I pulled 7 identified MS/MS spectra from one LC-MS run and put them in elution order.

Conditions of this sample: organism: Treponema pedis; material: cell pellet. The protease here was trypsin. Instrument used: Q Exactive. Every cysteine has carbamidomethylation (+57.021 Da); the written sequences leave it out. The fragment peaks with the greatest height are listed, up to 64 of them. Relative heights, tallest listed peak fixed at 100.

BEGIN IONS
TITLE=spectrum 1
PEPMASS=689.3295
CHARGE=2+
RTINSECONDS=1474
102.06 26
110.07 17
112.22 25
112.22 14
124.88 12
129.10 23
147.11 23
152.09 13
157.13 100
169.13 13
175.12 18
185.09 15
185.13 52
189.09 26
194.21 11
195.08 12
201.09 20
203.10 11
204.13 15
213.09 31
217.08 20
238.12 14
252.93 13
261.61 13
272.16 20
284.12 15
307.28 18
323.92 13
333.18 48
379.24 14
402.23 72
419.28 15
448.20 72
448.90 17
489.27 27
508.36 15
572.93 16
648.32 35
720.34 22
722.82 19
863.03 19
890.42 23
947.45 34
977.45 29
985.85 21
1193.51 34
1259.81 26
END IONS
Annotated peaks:
147.11  y1 +K
333.18  y3 +GE
448.20  y4 +N[Deamidated]
648.32  y6 +SI
890.42  y9 +GNA
977.45  y10 +S
185.13  b2 +AL
272.16  b3 +S
129.10  y1-H2O
157.13  a2
102.06  imm E
Suggested sequence: ALSESGNASIN[Deamidated]GEK
Confidence: 99%
Elemental formula: C55H92N16O25; Precursor mass error: +1.8 ppm; Cleavages seen: 8 of 13; Protein: Uncharacterized protein (TPE_2797, S6A9B2); Residues: 20-33

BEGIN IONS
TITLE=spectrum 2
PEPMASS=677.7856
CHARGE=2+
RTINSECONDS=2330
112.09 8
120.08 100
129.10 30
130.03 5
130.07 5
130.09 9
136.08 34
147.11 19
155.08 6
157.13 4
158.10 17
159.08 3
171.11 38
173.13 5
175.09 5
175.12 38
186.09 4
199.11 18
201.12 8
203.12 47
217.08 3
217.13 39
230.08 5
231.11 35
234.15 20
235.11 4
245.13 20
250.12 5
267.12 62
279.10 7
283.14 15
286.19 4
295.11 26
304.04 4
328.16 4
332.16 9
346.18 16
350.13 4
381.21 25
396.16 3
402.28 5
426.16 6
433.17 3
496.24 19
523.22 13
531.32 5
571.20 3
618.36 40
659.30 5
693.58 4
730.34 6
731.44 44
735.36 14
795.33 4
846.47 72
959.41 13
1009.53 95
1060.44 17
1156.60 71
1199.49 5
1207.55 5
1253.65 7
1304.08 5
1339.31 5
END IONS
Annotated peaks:
147.11  y1 +K
234.15  y2 +S
381.21  y3 +F
496.24  y4 +D
659.30  y5 +Y
730.34  y6 +A
959.41  y9 +GGD
1060.44  y10 +T
1207.55  y11 +F
295.11  b2 +M[Oxidation]F
396.16  b3 +T
129.10  y1-H2O
130.09  y1-NH3
231.11  b2-CH4SO
332.16  b3-CH4SO
795.33  b8-CH4SO
267.12  a2
230.08  int GGD
350.13  int DAY
426.16  int YDF
120.08  imm F
136.08  imm Y
Suggested sequence: M[Oxidation]FTGGDAYDFSK
Confidence: 99%
Elemental formula: C60H83N13O21S; Precursor mass error: +1.4 ppm; Cleavages seen: 9 of 11; Protein: 5'-nucleotidase (TPE_0395, S6A2R0); Residues: 522-533

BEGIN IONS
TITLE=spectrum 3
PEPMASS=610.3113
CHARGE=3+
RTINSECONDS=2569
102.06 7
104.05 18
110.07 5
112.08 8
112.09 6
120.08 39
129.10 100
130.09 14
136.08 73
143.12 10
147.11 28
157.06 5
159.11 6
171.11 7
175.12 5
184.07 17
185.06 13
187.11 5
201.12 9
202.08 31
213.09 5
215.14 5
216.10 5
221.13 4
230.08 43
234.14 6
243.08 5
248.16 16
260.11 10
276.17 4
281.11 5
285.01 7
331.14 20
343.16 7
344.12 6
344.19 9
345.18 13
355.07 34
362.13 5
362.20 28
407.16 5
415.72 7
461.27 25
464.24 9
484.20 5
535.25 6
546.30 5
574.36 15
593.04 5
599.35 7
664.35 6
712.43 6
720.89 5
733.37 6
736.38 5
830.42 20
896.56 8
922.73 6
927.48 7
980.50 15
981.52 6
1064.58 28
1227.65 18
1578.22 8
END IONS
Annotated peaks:
147.11  y1 +K
248.16  y2 +T
362.20  y3 +N
461.27  y4 +V
574.36  y5 +L
980.50  y9
230.08  b2 +ND
343.16  b3 +I
129.10  y1-H2O
130.09  y1-NH3
344.19  y3-H2O
345.18  y3-NH3
202.08  a2
216.10  int NT
276.17  int FK
407.16  int N[Deamidated]GAY
102.06  imm E
120.08  imm F
136.08  imm Y
Suggested sequence: NDIETFKN[Deamidated]GAYLVNTK as its M+1 isotope
Confidence: 90%
Elemental formula: C81H126N20O28; Cleavages seen: 8 of 15; Protein: NADH oxidase (TPE_0842, S5ZYX1); Residues: 265-280

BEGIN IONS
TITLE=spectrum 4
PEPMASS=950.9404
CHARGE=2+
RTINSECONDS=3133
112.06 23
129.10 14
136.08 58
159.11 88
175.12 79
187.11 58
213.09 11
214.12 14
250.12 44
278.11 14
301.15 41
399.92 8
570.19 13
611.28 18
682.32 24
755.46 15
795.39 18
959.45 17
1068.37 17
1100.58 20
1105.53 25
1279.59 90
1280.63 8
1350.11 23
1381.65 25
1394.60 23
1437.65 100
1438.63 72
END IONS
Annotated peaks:
175.12  y1 +R
611.28  y5
682.32  y6 +A
795.39  y7 +L
1105.53  y9 +FY
1279.59  y11 +SS
187.11  b2 +SV
301.15  b3 +N
159.11  a2
214.12  int VN
250.12  int NY-CO
278.11  int NY
136.08  imm Y
Suggested sequence: SVNYGTSSFYLASYADR
Confidence: 99%
Elemental formula: C85H121N21O29; Precursor mass error: +1.2 ppm; Cleavages seen: 8 of 16; Protein: Signal peptide peptidase SppA (sppA, S5ZZ90); Residues: 151-167

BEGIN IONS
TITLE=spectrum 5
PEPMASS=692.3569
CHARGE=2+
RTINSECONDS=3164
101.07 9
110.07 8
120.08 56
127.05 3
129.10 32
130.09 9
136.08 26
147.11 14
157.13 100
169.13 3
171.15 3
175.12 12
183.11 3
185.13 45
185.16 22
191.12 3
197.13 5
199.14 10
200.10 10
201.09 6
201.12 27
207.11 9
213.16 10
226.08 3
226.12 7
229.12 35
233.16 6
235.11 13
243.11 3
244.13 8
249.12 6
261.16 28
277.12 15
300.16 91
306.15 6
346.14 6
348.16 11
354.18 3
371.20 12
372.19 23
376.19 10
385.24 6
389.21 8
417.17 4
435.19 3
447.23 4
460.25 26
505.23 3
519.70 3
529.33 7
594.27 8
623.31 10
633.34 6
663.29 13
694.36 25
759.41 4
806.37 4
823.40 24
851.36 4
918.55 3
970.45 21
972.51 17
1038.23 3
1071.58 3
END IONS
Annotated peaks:
147.11  y1 +K
261.16  y2 +N
389.21  y3 +Q
460.25  y4 +A
623.31  y5 +Y
694.36  y6 +A
823.40  y7 +E
970.45  y8 +F
185.13  b2 +AI
300.16  b3 +D
129.10  y1-H2O
130.09  y1-NH3
244.13  y2-NH3
371.20  y3-H2O
372.19  y3-NH3
806.37  y7-NH3
157.13  a2
200.10  int AQ
201.09  int EA
201.12  int ID-CO
207.11  int AY-CO
229.12  int ID
235.11  int AY
243.11  int QN
249.12  int FE-CO
277.12  int FE
306.15  int AYA
348.16  int FEA
376.19  int DLF
505.23  int DLFE
101.07  imm Q
120.08  imm F
136.08  imm Y
Suggested sequence: AIDLFEAYAQNK as its M+1 isotope
Confidence: 99%
Elemental formula: C63H95N15O20; Cleavages seen: 10 of 11; Protein: Uncharacterized protein (TPE_2369, S6A1Q5); Residues: 6-17

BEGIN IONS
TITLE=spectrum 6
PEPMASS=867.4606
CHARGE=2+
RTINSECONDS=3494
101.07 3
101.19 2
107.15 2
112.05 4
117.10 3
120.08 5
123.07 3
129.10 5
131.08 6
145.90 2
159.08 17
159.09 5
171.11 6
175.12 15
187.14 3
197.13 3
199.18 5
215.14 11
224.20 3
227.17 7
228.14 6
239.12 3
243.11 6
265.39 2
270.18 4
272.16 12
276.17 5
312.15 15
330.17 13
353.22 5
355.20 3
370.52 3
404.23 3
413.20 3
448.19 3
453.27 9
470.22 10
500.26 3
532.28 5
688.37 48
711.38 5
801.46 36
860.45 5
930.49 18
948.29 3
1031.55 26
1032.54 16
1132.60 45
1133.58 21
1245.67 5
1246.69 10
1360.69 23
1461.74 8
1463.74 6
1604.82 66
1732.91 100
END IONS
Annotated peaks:
175.12  y1 +R
276.17  y2 +T
404.23  y3 +Q
532.28  y4 +Q
688.37  y6 +GV
801.46  y7 +L
930.49  y8 +E
1031.55  y9 +T
1132.60  y10 +T
1245.67  y11 +L
1360.69  y12 +D
1461.74  y13 +T
159.08  b2 +SA
272.16  b3 +L
355.20  b4-H2O
470.22  b5-H2O
131.08  a2
1732.91  precursor
171.11  int LG
187.14  int LT-CO
197.13  int LT-H2O
215.14  int LT
228.14  int VQ
270.18  int LGV
312.15  int LTD-H2O
330.17  int LTD
101.07  imm Q
Suggested sequence: SALTDLTTELGVQQTR as its M+1 isotope
Confidence: 99%
Elemental formula: C72H125N21O28; Cleavages seen: 13 of 15; Protein: Uncharacterized protein (TPE_0320, S6A2M9); Residues: 54-69

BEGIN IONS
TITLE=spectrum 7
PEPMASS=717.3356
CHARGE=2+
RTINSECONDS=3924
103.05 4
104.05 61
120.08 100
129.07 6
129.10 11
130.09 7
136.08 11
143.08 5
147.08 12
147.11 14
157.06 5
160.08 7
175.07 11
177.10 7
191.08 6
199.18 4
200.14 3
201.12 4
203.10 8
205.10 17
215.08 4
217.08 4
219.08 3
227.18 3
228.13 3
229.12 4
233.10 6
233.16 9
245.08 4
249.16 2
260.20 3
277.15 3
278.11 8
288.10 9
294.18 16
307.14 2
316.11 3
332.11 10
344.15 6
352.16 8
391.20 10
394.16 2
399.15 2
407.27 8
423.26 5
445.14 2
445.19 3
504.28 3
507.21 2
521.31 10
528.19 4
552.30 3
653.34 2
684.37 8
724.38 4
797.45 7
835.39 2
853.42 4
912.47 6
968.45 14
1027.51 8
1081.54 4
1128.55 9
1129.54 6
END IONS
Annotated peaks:
147.11  y1 +K
294.18  y2 +F
407.27  y3 +L
521.31  y4 +N
684.37  y5 +Y
797.45  y6 +L
1027.51  y8 +DD
1128.55  y9 +T
175.07  b2 +SS
129.10  y1-H2O
130.09  y1-NH3
277.15  y2-NH3
504.28  y4-NH3
157.06  b2-H2O
288.10  b3-H2O
147.08  a2
278.11  a3
191.08  int SM-CO
200.14  int NL-CO
201.12  int DL-CO
215.08  int MT-H2O
217.08  int TD
219.08  int SM
228.13  int NL
229.12  int DL
233.10  int MT
332.11  int TDD
344.15  int DDL
391.20  int LYN
445.19  int TDDL
507.21  int DDLY
104.05  imm M
120.08  imm F
136.08  imm Y
Suggested sequence: SSMTDDLYNLFK
Confidence: 99%
Elemental formula: C63H96N14O22S; Precursor mass error: +1.5 ppm; Cleavages seen: 9 of 11; Protein: (Fe-S)-binding protein (TPE_1246, S6A3P0); Residues: 19-30